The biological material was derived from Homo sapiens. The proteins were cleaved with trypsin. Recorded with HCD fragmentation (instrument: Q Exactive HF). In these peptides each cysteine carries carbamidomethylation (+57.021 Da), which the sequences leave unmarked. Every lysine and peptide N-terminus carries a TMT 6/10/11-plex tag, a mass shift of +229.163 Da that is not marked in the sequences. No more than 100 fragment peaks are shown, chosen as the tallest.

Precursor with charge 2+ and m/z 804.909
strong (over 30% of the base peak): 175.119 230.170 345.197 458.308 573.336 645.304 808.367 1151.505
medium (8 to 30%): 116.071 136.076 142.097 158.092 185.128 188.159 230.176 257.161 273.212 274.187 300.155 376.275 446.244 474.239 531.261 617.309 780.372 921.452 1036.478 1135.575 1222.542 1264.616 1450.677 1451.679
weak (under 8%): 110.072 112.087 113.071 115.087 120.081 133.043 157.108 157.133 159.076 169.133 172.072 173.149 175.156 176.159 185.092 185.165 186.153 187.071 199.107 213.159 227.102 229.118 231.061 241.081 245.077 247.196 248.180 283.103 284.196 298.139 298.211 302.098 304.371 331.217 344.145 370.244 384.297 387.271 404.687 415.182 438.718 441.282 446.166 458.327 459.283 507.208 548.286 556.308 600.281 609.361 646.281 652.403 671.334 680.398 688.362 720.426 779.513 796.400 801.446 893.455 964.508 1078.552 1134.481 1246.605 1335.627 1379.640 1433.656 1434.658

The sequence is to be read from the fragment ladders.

Precursor at m/z 804.909 and 2+, hence neutral mass 1607.803 Da.

y ions: C-terminus first, starting mass water plus a proton (19.018):
y1 175.119: +156.101 = R
y2 274.187: +99.068 = V
y3 387.271: +113.084 = L/I
y4 458.308: +71.037 = A
y5 573.336: +115.028 = D
y6 688.362: +115.026 = D
y7 801.446: +113.084 = L/I
y8 964.508: +163.062 = Y
y9 1078.552: +114.044 = N
y10 1135.575: +57.023 = G
y11 1264.616: +129.041 = E
MH+ minus the last y ion: 344.19 = D with the terminal +229.16

b series, read from the N-terminus, beginning at a proton (1.007):
b1 345.197: +344.190 = D with the terminal +229.16
b2 474.239: +129.042 = E
b3 531.261: +57.022 = G
b4 645.304: +114.043 = N
b5 808.367: +163.063 = Y
b6 921.452: +113.085 = L/I
b7 1036.478: +115.026 = D
b8 1151.505: +115.027 = D
b9 1222.542: +71.037 = A
b10 1335.627: +113.085 = L/I
Remaining mass between the last b ion and MH+ - H2O: 255.17 = perhaps R + V (order unknown)

The spectrum matches DEGNYLDDALVR, whose calculated mass is 1607.799 Da. The masses do not tell L from I, so that choice is not read from the ladders.

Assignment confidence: 99%
Annotated peaks: imm. R-NH3 = 112.087, imm. Y = 136.076, y1-H2O+ = 157.108, internal AL-CO = 157.133, y1-NH3+ = 158.092, internal EG-CO = 159.076, internal GN = 172.072, y1+ = 175.119, internal AL = 185.128, internal LV-CO = 185.165, internal EG = 187.071, internal LV = 213.159, internal LD = 229.118, tag ion = 230.170, internal DD = 231.061, y2-NH3+ = 257.161, y2+ = 274.187, internal ALV = 284.196, internal DAL = 300.155, internal DDA = 302.098, internal LDD = 344.145, b1+ = 345.197, y3-NH3+ = 370.244, y3+ = 387.271, internal LDDA = 415.182, y4-NH3+ = 441.282, a2+ = 446.244, y4+ = 458.308, b2+ = 474.239, internal YLDD = 507.208, b3+ = 531.261, y5-NH3+ = 556.308, y5+ = 573.336, a4+ = 617.309, b4+ = 645.304, y6-NH3+ = 671.334, y6+ = 688.362, a5+ = 780.372, p-NH3++ = 796.400, y7+ = 801.446, b5+ = 808.367, a6+ = 893.455, b6+ = 921.452, y8+ = 964.508, b7+ = 1036.478, y9+ = 1078.552, b8-NH3+ = 1134.481, y10+ = 1135.575, b8+ = 1151.505, b9+ = 1222.542, y11-H2O+ = 1246.605, y11+ = 1264.616, b10+ = 1335.627